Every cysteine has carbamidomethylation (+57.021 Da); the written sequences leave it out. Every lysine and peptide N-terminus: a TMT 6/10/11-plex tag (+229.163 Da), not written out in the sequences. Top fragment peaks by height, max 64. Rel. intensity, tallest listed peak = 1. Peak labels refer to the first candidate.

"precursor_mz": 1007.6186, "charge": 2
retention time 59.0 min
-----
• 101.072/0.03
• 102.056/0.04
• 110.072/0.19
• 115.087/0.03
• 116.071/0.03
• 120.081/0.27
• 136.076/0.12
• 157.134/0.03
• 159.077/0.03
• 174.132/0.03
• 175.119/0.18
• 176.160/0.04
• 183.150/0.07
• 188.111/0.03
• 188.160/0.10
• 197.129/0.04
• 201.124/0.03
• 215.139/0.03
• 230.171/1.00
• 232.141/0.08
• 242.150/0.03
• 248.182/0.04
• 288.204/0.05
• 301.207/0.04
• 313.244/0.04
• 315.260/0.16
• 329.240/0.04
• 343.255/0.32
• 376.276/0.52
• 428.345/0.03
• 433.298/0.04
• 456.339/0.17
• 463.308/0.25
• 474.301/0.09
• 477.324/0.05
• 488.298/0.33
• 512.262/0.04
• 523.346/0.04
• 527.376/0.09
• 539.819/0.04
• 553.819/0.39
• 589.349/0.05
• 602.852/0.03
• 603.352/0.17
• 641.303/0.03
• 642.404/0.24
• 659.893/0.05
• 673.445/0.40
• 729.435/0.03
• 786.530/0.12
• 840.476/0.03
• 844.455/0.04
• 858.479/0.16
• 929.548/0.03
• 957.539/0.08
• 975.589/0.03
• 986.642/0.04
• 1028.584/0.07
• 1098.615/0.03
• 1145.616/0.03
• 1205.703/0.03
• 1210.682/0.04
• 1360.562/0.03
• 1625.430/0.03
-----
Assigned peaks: 102.056 is Imm-E; 230.171 is cleaved tag; 315.260 is a1; 343.255 is b1; 376.276 is y1; 428.345 is a2; 456.339 is b2; 463.308 is y2; 527.376 is b3; 642.404 is b4; 673.445 is y4; 729.435 is b5; 786.530 is y5; 858.479 is b6; 929.548 is a7; 957.539 is b7; 986.642 is y7; 1028.584 is b8; 1210.682 is b10-H2O
Possible identities:
1. LLADSEVASILPISK | near certain
PTMs: only the fixed ones
Calculated mass: 2013.2127 Da
Neutral mass: 2013.223 Da

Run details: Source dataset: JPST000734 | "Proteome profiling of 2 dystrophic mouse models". The sample material stems from Mus musculus. The sample: strain: C57BL/6 background; material: tibialis anterior muscle; health: mixed: healthy and Duchenne muscular dystrophy models; multiplexed genotypes: wild type, mdx, mdx52 (3 mice each); fraction: IEF fraction 37. The digest was prepared with trypsin. Instrument = Q Exactive; fragmentation = HCD.